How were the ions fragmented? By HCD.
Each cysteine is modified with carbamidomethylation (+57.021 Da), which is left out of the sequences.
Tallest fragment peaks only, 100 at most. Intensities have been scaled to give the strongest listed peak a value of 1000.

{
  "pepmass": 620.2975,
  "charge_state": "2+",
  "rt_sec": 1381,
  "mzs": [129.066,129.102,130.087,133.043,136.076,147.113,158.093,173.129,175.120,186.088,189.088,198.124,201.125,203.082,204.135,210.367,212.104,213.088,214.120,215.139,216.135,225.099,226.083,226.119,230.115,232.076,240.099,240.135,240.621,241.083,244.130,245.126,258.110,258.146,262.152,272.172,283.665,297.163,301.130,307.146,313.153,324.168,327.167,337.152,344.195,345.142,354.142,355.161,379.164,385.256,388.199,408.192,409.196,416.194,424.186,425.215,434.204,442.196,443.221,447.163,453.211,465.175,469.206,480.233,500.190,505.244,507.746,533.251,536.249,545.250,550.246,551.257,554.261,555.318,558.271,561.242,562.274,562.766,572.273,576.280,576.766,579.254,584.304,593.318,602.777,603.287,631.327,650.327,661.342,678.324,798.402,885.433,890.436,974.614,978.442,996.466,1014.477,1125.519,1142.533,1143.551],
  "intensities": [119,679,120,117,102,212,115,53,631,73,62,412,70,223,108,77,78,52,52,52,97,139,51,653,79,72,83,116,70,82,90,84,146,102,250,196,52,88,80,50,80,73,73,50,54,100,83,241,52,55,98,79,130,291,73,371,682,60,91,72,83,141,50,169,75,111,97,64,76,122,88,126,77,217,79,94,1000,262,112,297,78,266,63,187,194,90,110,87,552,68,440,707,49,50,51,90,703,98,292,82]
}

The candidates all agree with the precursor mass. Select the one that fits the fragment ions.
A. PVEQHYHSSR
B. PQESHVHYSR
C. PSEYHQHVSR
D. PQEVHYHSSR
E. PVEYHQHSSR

Option B. b and y ions with a match: 5 for A, 18 for B, 5 for C, 11 for D and 5 for E.

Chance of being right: 99%
Fragment assignments:
| m/z | ion |
|---|---|
| 562.27 | y4 |
| 885.43 | y7 |
| 1014.48 | y8 |
| 226.12 | b2 |
| 175.12 | y1 |
| 661.34 | y5 |
| 798.40 | y6 |
| 198.12 | a2 |
| 425.22 | y3 |
| 1142.53 | y9 |
| 579.25 | b5 |
| 562.77 | y9-H2O 2+ |
| 262.15 | y2 |
| 355.16 | b3 |
| 258.11 | int QE |
| 225.10 | int SH |
| 551.26 | a5 |
| 545.25 | y4-NH3 |
| 158.09 | y1-NH3 |
| 136.08 | imm. Y |
| 345.14 | int QES |
| 1125.52 | y9-NH3 |
| 507.75 | y8 2+ |
| 561.24 | b5-H2O |
| 443.22 | y7 2+ |
| 996.47 | y8-H2O |
| 650.33 | a6 |
| 245.13 | y2-NH3 |
| 354.14 | int ESH |
| 453.21 | int ESHV |
| 240.10 | int QE-H2O |
| 301.13 | int HY |
| 230.12 | int QE-CO |
| 408.19 | b7 2+ |
| 324.17 | int SHV |
| 424.19 | b4-H2O |
| 327.17 | a3 |
| 678.32 | b6 |
| 442.20 | b4 |
| 978.44 | b8 |
| 337.15 | b3-H2O |